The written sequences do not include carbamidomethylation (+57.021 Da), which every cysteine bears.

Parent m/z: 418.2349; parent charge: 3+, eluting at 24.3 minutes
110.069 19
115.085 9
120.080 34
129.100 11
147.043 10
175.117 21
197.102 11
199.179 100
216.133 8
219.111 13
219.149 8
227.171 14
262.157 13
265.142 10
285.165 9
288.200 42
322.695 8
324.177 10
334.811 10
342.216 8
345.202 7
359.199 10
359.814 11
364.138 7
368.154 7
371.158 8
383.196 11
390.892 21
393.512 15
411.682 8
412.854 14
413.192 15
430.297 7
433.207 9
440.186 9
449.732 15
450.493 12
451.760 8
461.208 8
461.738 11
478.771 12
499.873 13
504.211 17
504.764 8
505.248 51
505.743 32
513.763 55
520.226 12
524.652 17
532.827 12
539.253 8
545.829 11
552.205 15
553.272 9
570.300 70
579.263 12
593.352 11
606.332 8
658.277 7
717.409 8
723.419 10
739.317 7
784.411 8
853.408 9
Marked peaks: 175.12 y1 | 288.20 y2 | 324.18 y5^2+ | 784.41 y6 | 449.73 y7^2+ | 513.76 y8^2+ | 570.30 y9^2+ | 227.17 b2 | 606.33 b5 | 504.76 y8-H2O^2+ | 505.25 y8-NH3^2+ | 199.18 a2 | 110.07 immonium H
Matches:
1. ILQNHMLDLR - strong, 90%
PTMs: none
Chemical formula: C54H93N17O15S
Monoisotopic mass: 1251.6758 Da
Precursor mass error: +5.7 ppm
Bond coverage: 7 of 9
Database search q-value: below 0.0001
Observed mass: 1251.683 Da

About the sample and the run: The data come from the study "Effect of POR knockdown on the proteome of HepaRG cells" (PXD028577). Organism: Homo sapiens. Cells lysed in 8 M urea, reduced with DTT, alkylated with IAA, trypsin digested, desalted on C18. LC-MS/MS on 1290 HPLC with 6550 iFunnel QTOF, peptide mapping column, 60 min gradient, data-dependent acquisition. Sample conditions: strain: HepaRG; material: differentiated HepaRG cells. Enzyme used for proteolysis: trypsin. MS used: 6550 iFunnel Q-TOF LC/MS.